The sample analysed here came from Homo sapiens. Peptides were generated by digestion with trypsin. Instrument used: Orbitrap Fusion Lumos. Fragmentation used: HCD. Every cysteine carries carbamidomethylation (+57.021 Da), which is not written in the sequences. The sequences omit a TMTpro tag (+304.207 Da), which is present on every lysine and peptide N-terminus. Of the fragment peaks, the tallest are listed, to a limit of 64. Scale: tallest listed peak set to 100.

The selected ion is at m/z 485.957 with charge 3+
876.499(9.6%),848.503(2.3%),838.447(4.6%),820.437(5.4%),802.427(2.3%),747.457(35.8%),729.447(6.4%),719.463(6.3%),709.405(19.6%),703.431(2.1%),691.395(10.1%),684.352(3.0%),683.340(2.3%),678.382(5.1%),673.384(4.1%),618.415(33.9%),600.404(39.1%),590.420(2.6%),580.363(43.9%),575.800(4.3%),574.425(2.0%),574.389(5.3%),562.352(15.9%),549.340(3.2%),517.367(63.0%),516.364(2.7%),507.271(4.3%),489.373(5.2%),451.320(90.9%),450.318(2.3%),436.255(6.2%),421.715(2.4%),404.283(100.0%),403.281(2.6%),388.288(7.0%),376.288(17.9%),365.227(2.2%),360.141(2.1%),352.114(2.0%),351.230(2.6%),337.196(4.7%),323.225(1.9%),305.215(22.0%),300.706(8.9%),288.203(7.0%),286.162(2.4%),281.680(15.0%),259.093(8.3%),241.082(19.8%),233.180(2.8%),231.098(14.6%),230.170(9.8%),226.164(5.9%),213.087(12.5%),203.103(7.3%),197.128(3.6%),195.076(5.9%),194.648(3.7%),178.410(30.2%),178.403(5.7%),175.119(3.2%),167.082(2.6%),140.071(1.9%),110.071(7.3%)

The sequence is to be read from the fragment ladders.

A precursor at m/z 485.957 with charge 3+ means a neutral mass of 1454.849 Da.

y series, reading in from the C-terminus, initial value water plus a proton (19.018):
y1 451.320: +432.302 = K(+304.21)
y2 580.363: +129.043 = E
y3 709.405: +129.042 = E
y4 838.447: +129.042 = E
Gap between the last y ion and the whole peptide (MH+): 617.41 = an open gap

For the b series, read from the N-terminus and start from a proton (1.007):
b1 404.283: +403.276 = V with the terminal +304.21
b2 517.367: +113.084 = L/I
b3 618.415: +101.048 = T
b4 747.457: +129.042 = E
b5 876.499: +129.042 = E
MH+ - H2O - last b ion: 561.35 = a gap consistent with E + K(+304.21)

The peptide comes out as VITEEEK, calculated mass 1454.848 Da. Telling L from I takes more than these masses.

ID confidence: 85%
Not ruled out: VLTEEEK [15%]
Peaks accounted for, assuming the first:
int(TE-CO)	203.103
int(TE-H2O)	213.087
y(1)^2	226.164
int(TE)	231.098
int(EE-H2O)	241.082
int(EE)	259.093
y(2)-H2O^2	281.680
cleaved tag	305.215
int(TEE)	360.141
a(1)	376.288
b(1)	404.283
y(1)	451.320
a(2)	489.373
b(2)	517.367
y(2)-H2O	562.352
y(2)	580.363
a(3)	590.420
b(3)-H2O	600.404
b(3)	618.415
y(3)-H2O	691.395
y(3)	709.405
a(4)	719.463
b(4)-H2O	729.447
b(4)	747.457
y(4)-H2O	820.437
y(4)	838.447
a(5)	848.503
b(5)	876.499